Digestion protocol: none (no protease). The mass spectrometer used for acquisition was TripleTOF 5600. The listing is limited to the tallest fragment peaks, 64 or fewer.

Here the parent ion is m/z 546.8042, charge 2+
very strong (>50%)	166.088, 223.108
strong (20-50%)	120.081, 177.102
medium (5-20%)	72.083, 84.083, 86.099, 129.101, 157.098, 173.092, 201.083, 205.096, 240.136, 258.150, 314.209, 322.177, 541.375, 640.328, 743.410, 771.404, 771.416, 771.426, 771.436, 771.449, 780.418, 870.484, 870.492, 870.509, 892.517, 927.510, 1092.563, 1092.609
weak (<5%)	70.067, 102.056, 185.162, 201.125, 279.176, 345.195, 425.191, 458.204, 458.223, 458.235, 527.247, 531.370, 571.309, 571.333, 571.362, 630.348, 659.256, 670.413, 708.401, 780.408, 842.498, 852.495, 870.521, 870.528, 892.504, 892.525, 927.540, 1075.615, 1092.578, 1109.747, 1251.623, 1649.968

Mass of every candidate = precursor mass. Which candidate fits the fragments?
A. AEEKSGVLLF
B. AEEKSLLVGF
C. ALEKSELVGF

B.

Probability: 0.99
Labelled peaks: [(72.083, "imm V"), (86.099, "imm L/I"), (102.056, "imm E"), (120.081, "imm F"), (129.101, "internal VG-CO"), (157.098, "internal VG"), (166.088, "y1"), (173.092, "a2"), (201.083, "b2"), (201.125, "internal SL"), (205.096, "y2-H2O"), (223.108, "y2"), (314.209, "internal SLL"), (322.177, "y3"), (458.223, "b4"), (527.247, "b5-H2O"), (640.328, "b6-H2O"), (771.426, "b7"), (842.498, "a8"), (852.495, "b8-H2O"), (870.492, "b8"), (892.517, "y8"), (927.510, "b9")]